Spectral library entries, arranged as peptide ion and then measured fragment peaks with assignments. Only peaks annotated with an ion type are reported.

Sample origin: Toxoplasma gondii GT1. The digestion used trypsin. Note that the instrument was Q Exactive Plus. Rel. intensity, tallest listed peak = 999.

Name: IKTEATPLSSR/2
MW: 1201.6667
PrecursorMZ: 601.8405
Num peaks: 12
84.045 97 immonium E-H2O
84.081 646 immonium K-NH3
86.097 418 immonium L/I
175.120 276 y1
242.184 453 b2
545.297 315 y10 2+
559.314 274 y5
592.820 331 p-H2O 2+
660.358 84 y6
731.398 299 y7
860.440 249 y8
961.492 999 y9
Est. probability: 0.99

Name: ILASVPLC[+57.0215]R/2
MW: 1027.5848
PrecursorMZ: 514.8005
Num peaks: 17
72.081 142 immonium V
86.097 999 immonium L/I
157.133 18 internal-LA-CO
175.119 95 y1
183.149 228 internal-PL-CO
185.129 15 internal-LA
199.180 456 a2
211.144 95 internal-PL
227.175 322 b2
273.147 18 y4 2+
298.211 17 b3
367.233 27 b4-H2O
528.254 100 y4-NH3
545.285 492 y4
644.353 30 y5
731.383 186 y6
802.422 536 y7
Est. probability: 0.98

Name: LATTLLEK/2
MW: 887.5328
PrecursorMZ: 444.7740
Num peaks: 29
74.061 42 immonium T
84.045 33 immonium E-H2O
84.081 76 immonium K-NH3
86.097 999 immonium L/I
102.055 23 immonium E
129.102 79 y1-H2O
130.086 37 y1-NH3
147.113 80 y1
157.133 382 a2
185.092 26 internal-TT-H2O
185.128 197 b2
203.103 15 internal-TT
215.139 25 internal-TL
227.175 17 internal-LL
258.145 37 y2-H2O
276.154 52 y2
298.176 48 internal-TTL-H2O
316.186 33 internal-TTL
369.214 15 b4-H2O
379.225 42 y7-H2O 2+
387.223 13 b4
389.240 62 y3
429.270 16 internal-TTLL
435.771 32 p-H2O 2+
502.323 65 y4
603.370 43 y5
704.419 169 y6
757.445 52 y7-H2O
775.455 81 y7
Est. probability: 0.99